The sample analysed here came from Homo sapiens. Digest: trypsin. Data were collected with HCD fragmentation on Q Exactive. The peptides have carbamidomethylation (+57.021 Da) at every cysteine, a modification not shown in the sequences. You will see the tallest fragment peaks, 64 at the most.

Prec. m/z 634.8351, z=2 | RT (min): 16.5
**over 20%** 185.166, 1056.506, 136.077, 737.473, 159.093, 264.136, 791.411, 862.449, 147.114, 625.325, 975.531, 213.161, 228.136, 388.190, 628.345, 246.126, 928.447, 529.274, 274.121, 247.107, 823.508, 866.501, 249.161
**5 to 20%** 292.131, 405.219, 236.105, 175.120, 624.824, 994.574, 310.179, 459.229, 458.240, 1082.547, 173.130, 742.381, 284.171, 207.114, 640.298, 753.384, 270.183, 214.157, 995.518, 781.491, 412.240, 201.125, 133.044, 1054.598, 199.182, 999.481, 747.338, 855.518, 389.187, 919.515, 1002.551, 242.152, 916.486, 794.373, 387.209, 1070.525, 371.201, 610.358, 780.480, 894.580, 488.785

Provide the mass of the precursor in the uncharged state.
The calculation (m/z − 1.00728) × 2 returns 1267.656 Da.

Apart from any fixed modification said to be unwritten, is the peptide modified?
No, none to report.

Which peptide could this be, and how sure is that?
  VIGAGEFGEVYK	0.99

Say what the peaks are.
136.08 [immonium Y], 147.11 [y1], 185.17 [a2], 213.16 [b2], 242.15 [int IGA], 270.18 [b3], 310.18 [y2], 742.38 [y6], 928.45 [y8], 999.48 [y9], 1056.51 [y10]

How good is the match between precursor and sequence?
Error in ppm: +8.5 (calculated m/z 634.8297).

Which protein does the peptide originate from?
Ephrin type-B receptor 1 (EPHB1, P54762), residues 624 to 635 (other genes whose proteins hold it: 1).